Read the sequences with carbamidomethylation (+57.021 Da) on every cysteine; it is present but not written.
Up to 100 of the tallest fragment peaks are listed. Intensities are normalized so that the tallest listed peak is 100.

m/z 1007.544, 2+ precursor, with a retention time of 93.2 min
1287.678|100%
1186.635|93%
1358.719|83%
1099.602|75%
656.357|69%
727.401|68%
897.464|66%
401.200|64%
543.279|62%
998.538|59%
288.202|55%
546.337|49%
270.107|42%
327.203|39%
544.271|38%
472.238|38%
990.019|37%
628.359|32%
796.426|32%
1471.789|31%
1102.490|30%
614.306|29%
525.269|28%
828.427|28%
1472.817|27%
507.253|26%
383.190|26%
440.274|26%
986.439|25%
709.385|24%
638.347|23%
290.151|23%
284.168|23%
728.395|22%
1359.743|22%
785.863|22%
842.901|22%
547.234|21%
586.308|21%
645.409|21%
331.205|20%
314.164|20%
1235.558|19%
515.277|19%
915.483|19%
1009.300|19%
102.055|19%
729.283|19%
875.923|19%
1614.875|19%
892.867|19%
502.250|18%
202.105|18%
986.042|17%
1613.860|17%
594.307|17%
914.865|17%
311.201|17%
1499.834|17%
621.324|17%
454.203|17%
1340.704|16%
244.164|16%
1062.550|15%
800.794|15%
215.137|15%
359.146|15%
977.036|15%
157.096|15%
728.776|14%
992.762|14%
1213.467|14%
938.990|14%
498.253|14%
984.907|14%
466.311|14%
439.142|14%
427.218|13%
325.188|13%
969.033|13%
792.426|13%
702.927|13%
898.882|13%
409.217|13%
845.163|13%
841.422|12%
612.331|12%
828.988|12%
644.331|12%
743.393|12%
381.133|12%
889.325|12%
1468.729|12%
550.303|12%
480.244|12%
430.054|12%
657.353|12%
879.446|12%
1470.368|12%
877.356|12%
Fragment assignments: 1287.68 = y11; 1186.64 = y10; 1358.72 = y12; 1099.60 = y9; 656.36 = b7; 727.40 = b8; 897.46 = b10-H2O; 401.20 = b4; 543.28 = b6; 998.54 = parent-H2O^2; 288.20 = y2; 546.34 = y4; 270.11 = b3-H2O; 327.20 = int(AALA); 472.24 = b5; 628.36 = a7; 1471.79 = y13; 525.27 = b6-H2O; 828.43 = b9; 383.19 = b4-H2O; 709.39 = b8-H2O; 638.35 = b7-H2O; 645.41 = y5; 515.28 = a6; 915.48 = b10; 102.06 = immonium E; 1614.88 = y15 iso1; 1613.86 = y15; 1340.70 = y12-H2O; 1468.73 = b15; 550.30 = y9^2
Peptide: ASEIAALATSPDELVSK(carb)IR (highly likely)
Intensity explained: 52%
Cleavages seen: 10 of 18
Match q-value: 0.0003
From protein: A-type ATP synthase subunit C (atpC, I3R1C9)
Location: 243-261
Measured neutral mass: 2013.073 Da
Residues the ladder does not order: A1-I4, P11-L14, S16-K17, I18-R19

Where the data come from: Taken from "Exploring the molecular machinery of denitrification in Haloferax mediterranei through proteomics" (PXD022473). The biological material was derived from Haloferax mediterranei ATCC 33500. Sample details: strain: R-4 (ATCC 33500); material: membrane fraction (detergent micelles); genotype: wild type; treatment: anaerobic with 50 mM nitrate (denitrifying); time: 6 days anaerobic incubation; medium: 20% salt water with 0.5% yeast extract; extract: Triton X-100 solubilised membrane proteins; method: reversed-phase peptide LC, positive ESI QTOF, Auto MS/MS. The protease here was trypsin. Precursors were fragmented using CID.